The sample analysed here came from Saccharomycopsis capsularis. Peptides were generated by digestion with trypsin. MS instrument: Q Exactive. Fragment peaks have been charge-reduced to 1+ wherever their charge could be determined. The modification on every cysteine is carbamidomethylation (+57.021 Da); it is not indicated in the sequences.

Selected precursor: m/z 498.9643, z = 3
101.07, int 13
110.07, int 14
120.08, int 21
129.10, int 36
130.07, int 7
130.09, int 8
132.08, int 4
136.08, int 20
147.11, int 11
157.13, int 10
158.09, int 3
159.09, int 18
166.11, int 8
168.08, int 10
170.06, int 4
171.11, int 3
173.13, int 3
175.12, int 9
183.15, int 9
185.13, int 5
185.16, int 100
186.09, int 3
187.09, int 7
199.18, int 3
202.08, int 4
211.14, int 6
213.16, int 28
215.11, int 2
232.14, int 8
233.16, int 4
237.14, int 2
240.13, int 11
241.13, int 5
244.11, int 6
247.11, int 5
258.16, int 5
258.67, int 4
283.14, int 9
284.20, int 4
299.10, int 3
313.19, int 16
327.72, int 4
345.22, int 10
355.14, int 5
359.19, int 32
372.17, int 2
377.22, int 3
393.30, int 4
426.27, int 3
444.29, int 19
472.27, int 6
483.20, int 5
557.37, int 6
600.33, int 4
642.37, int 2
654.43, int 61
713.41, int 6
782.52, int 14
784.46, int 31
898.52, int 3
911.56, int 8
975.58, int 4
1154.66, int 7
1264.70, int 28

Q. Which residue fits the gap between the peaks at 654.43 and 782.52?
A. The step is 128.09; lysine (K) has residue mass 128.09 and matches it.

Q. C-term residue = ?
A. Arginine [R].

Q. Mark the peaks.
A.
175.12 → y1
232.14 → y2
345.22 → y3
444.29 → y4
557.37 → y5
654.43 → y6
327.72 → y6^2
782.52 → y7
911.56 → y8
1154.66 → y10
213.16 → b2
158.09 → y1-NH3
215.11 → y2-NH3
1264.70 → y11-H2O
185.16 → a2
171.11 → int IG
183.15 → int PI-CO
186.09 → int QG
211.14 → int PI
244.11 → int GW
372.17 → int QGW
101.07 → immonium Q
159.09 → immonium W

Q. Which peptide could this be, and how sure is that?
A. LVQGWEKPIVIGR
How sure: near certain
Lower-ranked matches: none in contention